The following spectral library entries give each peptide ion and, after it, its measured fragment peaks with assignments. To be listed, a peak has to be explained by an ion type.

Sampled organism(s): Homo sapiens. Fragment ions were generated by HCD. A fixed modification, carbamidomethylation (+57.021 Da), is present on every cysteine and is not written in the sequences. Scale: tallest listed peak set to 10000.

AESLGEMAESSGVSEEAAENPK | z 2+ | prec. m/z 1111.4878
	187.071 (985) "GE internal"
	201.087 (3448) "b2"
	244.165 (4127) "y2"
	270.106 (1352) "b3-18"
	288.118 (3580) "b3"
	300.155 (782) "LGE internal"
	341.181 (904) "y3-17"
	358.208 (3286) "y3"
	387.187 (901) "ESLG internal"
	487.253 (2362) "y4"
	558.288 (3200) "y5"
	559.275 (859) "a6"
	569.253 (999) "b6-18"
	587.267 (1723) "b6"
	629.329 (2922) "y6"
	718.303 (1904) "b7"
	758.363 (1827) "y7"
	789.346 (973) "b8"
	974.441 (7524) "y9"
	1073.515 (1880) "y10"
	1130.531 (4646) "y11"
	1217.560 (4841) "y12"
	1304.593 (10000) "y13"
	1433.629 (7610) "y14"
	1504.678 (6911) "y15"
	1635.724 (4787) "y16"
	1821.768 (2532) "y18"
Chance of being right: 0.99

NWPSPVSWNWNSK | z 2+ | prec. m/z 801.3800
	129.103 (923) "y1-18"
	130.087 (425) "y1-17"
	147.114 (581) "y1"
	157.098 (863) "PS-28 internal"
	159.093 (4070) "imm. W"
	169.135 (1809) "PV-28 internal"
	185.093 (1838) "PS internal"
	197.131 (503) "PV internal"
	234.146 (742) "y2"
	273.137 (10000) "a2"
	283.119 (690) "b2-18"
	284.106 (2147) "b2-17"
	301.131 (2964) "b2"
	331.159 (457) "y3-17"
	381.218 (455) "PSPV internal"
	534.268 (818) "y4"
	559.280 (6079) "y9^2+"
	648.311 (1923) "y5"
	651.320 (2517) "y11^2+"
	834.389 (1932) "y6"
	921.428 (5059) "y7"
	1117.554 (5830) "y9"
	1204.579 (936) "y10"
	1283.610 (710) "y11-18"
	1284.618 (1514) "y11-17"
	1301.643 (9468) "y11"
Chance of being right: 0.90